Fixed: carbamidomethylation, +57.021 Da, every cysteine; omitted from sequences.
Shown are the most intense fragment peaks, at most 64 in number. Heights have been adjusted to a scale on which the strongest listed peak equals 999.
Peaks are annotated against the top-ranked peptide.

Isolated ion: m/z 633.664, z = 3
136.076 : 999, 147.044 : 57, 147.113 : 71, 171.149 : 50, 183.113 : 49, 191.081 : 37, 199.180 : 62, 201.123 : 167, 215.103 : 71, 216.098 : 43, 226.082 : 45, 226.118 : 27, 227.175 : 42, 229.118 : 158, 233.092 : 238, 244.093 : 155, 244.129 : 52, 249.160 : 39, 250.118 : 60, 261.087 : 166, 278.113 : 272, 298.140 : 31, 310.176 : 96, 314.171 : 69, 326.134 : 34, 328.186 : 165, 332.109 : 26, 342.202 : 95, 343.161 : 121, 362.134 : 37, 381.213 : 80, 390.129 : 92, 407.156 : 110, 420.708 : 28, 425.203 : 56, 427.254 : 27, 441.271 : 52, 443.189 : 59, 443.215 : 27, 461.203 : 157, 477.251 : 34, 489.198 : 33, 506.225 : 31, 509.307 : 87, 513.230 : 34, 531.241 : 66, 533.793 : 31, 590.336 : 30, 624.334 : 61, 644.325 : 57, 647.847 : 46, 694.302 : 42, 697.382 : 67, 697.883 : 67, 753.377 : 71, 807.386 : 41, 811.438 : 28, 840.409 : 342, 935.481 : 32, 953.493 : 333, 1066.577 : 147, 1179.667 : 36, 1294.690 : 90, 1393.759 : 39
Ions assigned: y1 at 147.113, y2 at 310.176, y3 at 381.213, y4 at 509.307, y5 at 624.334, y6 at 753.377, y7 at 840.409, y7(2+) at 420.708, y8 at 953.493, y8(2+) at 477.251, y9 at 1066.577, y9(2+) at 533.793, y10 at 1179.667, y10(2+) at 590.336, y11 at 1294.690, y11(2+) at 647.847, y12 at 1393.759, y12(2+) at 697.382, y14(2+) at 811.438, b2 at 278.113, b3 at 407.156, b4 at 506.225, y8-H2O at 935.481, b2-NH3 at 261.087, b3-NH3 at 390.129, b4-NH3 at 489.198, a2 at 250.118, LS-H2O internal at 183.113, LL-CO internal at 199.180, LS internal at 201.123, VD internal at 215.103, NE-CO internal at 216.098, NE-H2O internal at 226.082, LL internal at 227.175, EV internal at 229.118, NE internal at 244.093, DK internal at 244.129, VVD internal at 314.171, EVV internal at 328.186, SED internal at 332.109, DLL internal at 342.202, NEV internal at 343.161, VVDL internal at 427.254, VDLL internal at 441.271, EVVD internal at 443.215, imm(Y) at 136.076, y12(2+) isotope at 697.883
Potential peptides:
* YNEVVDLLLSEDKAYK (prob. 99%)
Modified residues: none | Elemental formula: C86H135N19O29 | Calculated mass: 1897.9673 Da | Intensity explained: 82% | Cleavages seen: 14 of 15 | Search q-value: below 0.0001 | Source protein: Glutamate--tRNA ligase (gltX, B6EJQ3) | Measured neutral mass: 1897.970 Da | Residues the ladder does not order: Y1-N2

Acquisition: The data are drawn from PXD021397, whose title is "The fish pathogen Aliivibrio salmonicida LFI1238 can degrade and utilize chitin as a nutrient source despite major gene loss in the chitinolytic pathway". The biological source of the sample is Aliivibrio salmonicida LFI1238. Experimental condition: strain: LFI1238; medium: minimal medium with 1% beta-chitin as sole carbon source; time: mid-exponential phase. The digestion used trypsin. Run on Q Exactive, fragmented with HCD.